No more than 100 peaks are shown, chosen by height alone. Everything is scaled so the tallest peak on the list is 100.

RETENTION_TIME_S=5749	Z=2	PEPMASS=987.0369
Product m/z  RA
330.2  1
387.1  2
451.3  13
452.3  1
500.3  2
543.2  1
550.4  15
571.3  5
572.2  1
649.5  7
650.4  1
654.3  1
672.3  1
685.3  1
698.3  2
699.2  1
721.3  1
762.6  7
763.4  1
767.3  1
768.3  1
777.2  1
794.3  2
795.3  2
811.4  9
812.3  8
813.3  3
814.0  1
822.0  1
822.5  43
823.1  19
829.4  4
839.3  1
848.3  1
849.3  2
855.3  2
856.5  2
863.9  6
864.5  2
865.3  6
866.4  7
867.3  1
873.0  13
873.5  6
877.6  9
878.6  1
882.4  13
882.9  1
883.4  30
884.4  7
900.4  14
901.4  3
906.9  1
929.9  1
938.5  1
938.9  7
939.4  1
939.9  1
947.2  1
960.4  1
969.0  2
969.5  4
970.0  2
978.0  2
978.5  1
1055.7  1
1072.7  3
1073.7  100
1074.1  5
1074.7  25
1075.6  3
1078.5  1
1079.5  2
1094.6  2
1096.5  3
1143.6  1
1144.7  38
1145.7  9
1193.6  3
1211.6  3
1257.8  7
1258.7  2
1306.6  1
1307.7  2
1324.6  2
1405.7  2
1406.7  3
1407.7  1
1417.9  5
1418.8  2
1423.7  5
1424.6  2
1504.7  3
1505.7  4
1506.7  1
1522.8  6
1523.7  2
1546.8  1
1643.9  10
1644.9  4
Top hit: NNTPEC[+57.0215]LAPVDLVVK[+304.2071] (secure)
Precursor mass error: -1.6 ppm
Protein: Abasic site processing protein HMCES (HMCES, Q96FZ2)
Species: Homo sapiens
Observed mass: 1972.059 Da
Order not fixed by the main ion series: P4-E5, P9-V10
Interpreted peaks: 451.3 -> y1, 452.3 -> y1 M+1, 550.4 -> y2, 649.5 -> y3, 650.4 -> y3 M+1, 762.6 -> y4, 763.4 -> y4 M+1, 811.4 -> b7-18, 822.5 -> y12^2, 829.4 -> b7, 863.9 -> y13-18^2, 873.0 -> y13^2, 877.6 -> y5, 878.6 -> y5 M+1, 882.4 -> b8-18, 883.4 -> b8-17, 884.4 -> b8-17 M+1, 900.4 -> b8, 901.4 -> b8 M+1, 969.5 -> a9, 978.0 -> prec-18^2, 1073.7 -> y7, 1079.5 -> b10-17, 1096.5 -> b10, 1144.7 -> y8, 1145.7 -> y8 M+1, 1193.6 -> b11-18, 1211.6 -> b11, 1257.8 -> y9, 1258.7 -> y9 M+1, 1324.6 -> b12, 1405.7 -> b13-18, 1406.7 -> b13-17, 1407.7 -> b13-17 M+1, 1417.9 -> y10, 1418.8 -> y10 M+1, 1423.7 -> b13, 1424.6 -> b13 M+1, 1504.7 -> b14-18, 1505.7 -> b14-17, 1506.7 -> b14-17 M+1, 1522.8 -> b14, 1523.7 -> b14 M+1, 1643.9 -> y12, 1644.9 -> y12 M+1

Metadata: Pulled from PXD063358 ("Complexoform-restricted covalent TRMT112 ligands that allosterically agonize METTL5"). Organism of origin: Homo sapiens. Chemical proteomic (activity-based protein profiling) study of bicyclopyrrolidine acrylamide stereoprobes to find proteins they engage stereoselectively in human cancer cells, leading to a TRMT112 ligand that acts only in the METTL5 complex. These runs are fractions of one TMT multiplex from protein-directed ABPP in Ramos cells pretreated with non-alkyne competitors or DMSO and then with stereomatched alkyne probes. The sample: strain: Ramos; material: cells; extract: streptavidin enrichment of probe-labelled proteins (protein-directed ABPP); method: TMT multiplex, MS3, Orbitrap; multiplexed conditions: DMSO or competitors FWG-1A, FWG-1B, FWG-2A, FWG-2B (50 µM, 3 h) followed by alkyne probes FWG-3A, FWG-3B, FWG-4A, FWG-4B (10 µM, 1 h); fraction: 05. Cleaved with trypsin. Fragmentation used: CID. Expect fragment mass errors of up to 0.5 m/z.